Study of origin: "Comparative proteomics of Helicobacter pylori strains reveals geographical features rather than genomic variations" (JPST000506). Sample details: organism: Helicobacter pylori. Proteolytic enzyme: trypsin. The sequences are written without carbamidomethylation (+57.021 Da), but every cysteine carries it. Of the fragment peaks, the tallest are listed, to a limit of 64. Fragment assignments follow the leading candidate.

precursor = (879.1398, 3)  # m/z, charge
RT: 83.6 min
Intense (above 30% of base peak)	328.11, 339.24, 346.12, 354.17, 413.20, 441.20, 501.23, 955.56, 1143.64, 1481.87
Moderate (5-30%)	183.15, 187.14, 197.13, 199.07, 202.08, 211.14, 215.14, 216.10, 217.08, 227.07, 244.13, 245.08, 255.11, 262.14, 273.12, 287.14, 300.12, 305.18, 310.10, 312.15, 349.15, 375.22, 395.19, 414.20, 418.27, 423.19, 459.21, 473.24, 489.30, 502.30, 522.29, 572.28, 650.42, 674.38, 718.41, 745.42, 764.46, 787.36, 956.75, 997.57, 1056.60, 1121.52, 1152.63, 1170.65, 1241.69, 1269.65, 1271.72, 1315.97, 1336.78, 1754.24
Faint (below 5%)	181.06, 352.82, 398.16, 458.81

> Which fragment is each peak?
a_2	217.08
b_2-H2O	227.07
y_2-H2O	244.13
b_2	245.08
internal ANS-H2O	255.11
y_2	262.14
internal ANS	273.12
b_3-H2O	328.11
internal PIK	339.24
b_3	346.12
internal NSF	349.15
y_3	375.22
b_4-H2O	441.20
b_4	459.21
internal YPIK	502.30
y_4	522.29
b_5	572.28
internal PIKPTI	650.42
y_6	718.41
y_10	1143.64
y_11	1271.72
y_13	1481.87

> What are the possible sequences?
EDTLLANSFYPIKPTINPVFLDK 0.99

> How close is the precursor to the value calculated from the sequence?
The expected m/z is 879.1388, making the error +1.2 ppm.

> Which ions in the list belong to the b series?
b2, b3, b4 and b5.